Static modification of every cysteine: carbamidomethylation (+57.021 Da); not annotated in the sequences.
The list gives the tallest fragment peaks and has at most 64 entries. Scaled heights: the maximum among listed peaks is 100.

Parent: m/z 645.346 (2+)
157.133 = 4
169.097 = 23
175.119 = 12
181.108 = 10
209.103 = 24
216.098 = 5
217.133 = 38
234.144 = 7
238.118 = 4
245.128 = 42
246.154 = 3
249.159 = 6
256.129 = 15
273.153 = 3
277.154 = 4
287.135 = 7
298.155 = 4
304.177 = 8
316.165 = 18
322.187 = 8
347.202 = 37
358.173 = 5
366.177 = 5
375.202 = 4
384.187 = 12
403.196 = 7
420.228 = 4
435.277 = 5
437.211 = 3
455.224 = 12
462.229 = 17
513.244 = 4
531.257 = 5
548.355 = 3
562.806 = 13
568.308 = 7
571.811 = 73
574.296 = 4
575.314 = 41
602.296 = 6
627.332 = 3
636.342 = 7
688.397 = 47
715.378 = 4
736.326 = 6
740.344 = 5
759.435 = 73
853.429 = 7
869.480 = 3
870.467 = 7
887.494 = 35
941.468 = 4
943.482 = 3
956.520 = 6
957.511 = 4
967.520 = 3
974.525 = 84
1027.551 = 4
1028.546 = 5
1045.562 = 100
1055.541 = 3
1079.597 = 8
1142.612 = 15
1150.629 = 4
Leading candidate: FPASQAIIDTAR
Conf.: 0.99
Modified residues: none | Theoretical neutral mass: 1288.6776 Da | Intensity explained: 85% | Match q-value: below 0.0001 | Species: Aquifex aeolicus | Order not shown by the fragments: none
Fragment assignments:
- 169.097: internal-PA
- 175.119: y1
- 216.098: internal-SQ
- 217.133: a2
- 238.118: internal-PAS-H2O
- 245.128: b2
- 246.154: y2
- 256.129: internal-PAS
- 287.135: internal-ASQ
- 298.155: b3-H2O
- 316.165: b3
- 347.202: y3
- 358.173: internal-ASQA
- 375.202: a4
- 384.187: internal-PASQ
- 403.196: b4
- 455.224: internal-PASQA
- 462.229: y4
- 513.244: b5-H2O
- 531.257: b5
- 562.806: y11-H2O²⁺
- 568.308: internal-PASQAI
- 571.811: y11²⁺
- 574.296: a6
- 575.314: y5
- 602.296: b6
- 636.342: precursor-H2O²⁺
- 688.397: y6
- 715.378: b7
- 759.435: y7
- 869.480: y8-H2O
- 870.467: y8-NH3
- 887.494: y8
- 943.482: b9
- 956.520: y9-H2O
- 974.525: y9
- 1027.551: y10-H2O
- 1028.546: y10-H2O isotope
- 1045.562: y10
- 1142.612: y11

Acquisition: Source organism: Aquifex aeolicus. Sample details: strain: VF5; material: cells; medium: SME mineral medium with thiosulfate under H2/CO2; time: late exponential phase; extract: total protein extract (5% SDS), S-Trap digestion. The protein sample was treated with trypsin for digestion. Spectra were acquired by HCD fragmentation; the instrument was Q Exactive.